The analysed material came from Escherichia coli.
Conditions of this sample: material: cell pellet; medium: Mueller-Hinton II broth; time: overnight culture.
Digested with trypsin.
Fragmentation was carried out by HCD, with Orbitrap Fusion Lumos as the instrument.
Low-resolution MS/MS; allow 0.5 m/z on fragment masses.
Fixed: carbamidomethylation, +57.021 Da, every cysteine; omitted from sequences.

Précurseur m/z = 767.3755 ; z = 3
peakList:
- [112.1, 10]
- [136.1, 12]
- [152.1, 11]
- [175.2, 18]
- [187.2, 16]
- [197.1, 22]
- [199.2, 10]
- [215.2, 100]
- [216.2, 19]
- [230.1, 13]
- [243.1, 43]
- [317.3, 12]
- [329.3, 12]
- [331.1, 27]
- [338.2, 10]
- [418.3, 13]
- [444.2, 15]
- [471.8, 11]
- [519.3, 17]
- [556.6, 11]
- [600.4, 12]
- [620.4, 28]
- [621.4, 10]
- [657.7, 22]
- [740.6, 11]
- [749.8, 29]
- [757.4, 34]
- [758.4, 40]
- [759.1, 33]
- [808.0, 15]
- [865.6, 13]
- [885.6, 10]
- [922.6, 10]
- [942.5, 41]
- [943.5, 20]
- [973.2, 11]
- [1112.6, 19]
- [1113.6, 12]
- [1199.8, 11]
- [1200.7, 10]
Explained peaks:
175.2,y1 +R
317.3,y3 +AA
418.3,y4 +T
519.3,y5 +T
620.4,y6 +T
757.4,y7 +H
885.6,y8 +Q
942.5,y9 +G
471.8,y9(2+)
1112.6,y11 +GL
1199.8,y12 +S
600.4,y12(2+)
657.7,y13(2+) +N
758.4,y15(2+) +SD
808.0,y16(2+) +V
865.6,y17(2+) +D
922.6,y18(2+) +N
973.2,y19(2+) +T
243.1,b2 +EI
338.2,b3-18
215.2,a2
621.4,y6+i
943.5,y9+i
1113.6,y11+i
1200.7,y12+i
Plausible peptides:
- EILTNDVSDNSGLGQHTTTAAR 99%
Modified residues: none
Molecular formula: C93H154N30O38
Precursor error: +0.3 ppm
Bond coverage: 17 of 21
From protein: Small ribosomal subunit biogenesis GTPase RsgA (rsgA, Q8XDP1)
Organism: Escherichia coli
Neutral mass: 2299.105 Da
Order not fixed by the main ion series: E1-I2, S8-D9, G12-L13